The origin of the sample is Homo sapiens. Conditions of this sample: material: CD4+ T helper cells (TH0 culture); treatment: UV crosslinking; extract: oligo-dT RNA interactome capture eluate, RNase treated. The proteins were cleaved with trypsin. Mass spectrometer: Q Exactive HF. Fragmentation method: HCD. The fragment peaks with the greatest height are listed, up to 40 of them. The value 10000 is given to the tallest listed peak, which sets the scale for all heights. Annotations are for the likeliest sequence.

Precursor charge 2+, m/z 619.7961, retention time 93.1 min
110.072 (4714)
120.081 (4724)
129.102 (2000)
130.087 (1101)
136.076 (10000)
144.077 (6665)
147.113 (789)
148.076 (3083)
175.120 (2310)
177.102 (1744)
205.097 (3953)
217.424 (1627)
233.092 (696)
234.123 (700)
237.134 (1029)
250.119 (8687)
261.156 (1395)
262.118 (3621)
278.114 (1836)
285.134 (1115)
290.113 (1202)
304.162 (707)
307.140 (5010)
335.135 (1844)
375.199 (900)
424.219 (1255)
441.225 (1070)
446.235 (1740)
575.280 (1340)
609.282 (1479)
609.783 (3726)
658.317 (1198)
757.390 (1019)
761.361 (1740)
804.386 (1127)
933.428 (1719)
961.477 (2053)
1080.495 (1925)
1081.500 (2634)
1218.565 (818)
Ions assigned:
y1+ 147.113
y2+ 261.156
y3+ 424.219
y5+ 658.317
y6+ 757.390
y8+ 961.477
b2+ 278.114
b3+ 335.135
y1-H2O+ 129.102
y1-NH3+ 130.087
a2+ 250.119
a3+ 307.140
int(GF-CO) 177.102
int(GF) 205.097
imm(F) 120.081
imm(Y) 136.076
First choice: (+57.02)-GYGFVSFYNK
Confidence: 0.70
Alternatives: none of these - 0.30
Precursor neutral mass: 1237.578 Da